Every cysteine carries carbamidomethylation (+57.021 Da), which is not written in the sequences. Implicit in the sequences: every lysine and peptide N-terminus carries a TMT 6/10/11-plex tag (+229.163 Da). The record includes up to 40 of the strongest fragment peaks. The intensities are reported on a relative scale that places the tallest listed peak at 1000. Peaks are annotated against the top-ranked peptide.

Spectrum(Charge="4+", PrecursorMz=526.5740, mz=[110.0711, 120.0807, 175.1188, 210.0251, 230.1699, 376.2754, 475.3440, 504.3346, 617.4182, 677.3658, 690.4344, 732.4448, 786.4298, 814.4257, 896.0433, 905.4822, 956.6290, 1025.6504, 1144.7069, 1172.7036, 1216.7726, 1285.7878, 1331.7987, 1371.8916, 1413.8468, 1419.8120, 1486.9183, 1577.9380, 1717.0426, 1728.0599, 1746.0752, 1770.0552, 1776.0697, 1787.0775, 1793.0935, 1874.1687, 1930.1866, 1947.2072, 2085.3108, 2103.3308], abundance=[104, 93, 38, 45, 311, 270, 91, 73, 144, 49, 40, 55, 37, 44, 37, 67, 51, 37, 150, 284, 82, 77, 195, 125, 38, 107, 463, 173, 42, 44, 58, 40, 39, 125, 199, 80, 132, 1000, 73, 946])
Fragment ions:
* 230.1699 = intact tag
* 376.2754 = y1
* 475.3440 = y2
* 690.4344 = y4
* 956.6290 = b4
* 1025.6504 = b5-H2O
* 1144.7069 = a6
* 1172.7036 = b6
* 1285.7878 = b7
* 1413.8468 = b8
First choice: LKQQSELQSQVK
Posterior probability: 90%
Modifications: only the fixed ones
Precursor error: +0.1 ppm
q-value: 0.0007
From protein: Isoform 2 of Nebulette (NEBL, O76041-2)
Protein positions: 74-85
Species: Homo sapiens
Measured neutral mass: 2102.267 Da
Order not fixed by the main ion series: L1-Q4, S5-E6, S9-Q10

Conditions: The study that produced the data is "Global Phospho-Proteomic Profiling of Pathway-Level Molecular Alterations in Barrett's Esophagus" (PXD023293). The sample analysed here came from Homo sapiens. Recorded for this sample: material: esophageal biopsy; multiplexed: Barrett's esophagus, paired adjacent normal and non-Barrett's control biopsies. Protein cleavage by trypsin. Spectrometer: Q Exactive HF-X. Fragment peaks have been charge-reduced to 1+ wherever their charge could be determined.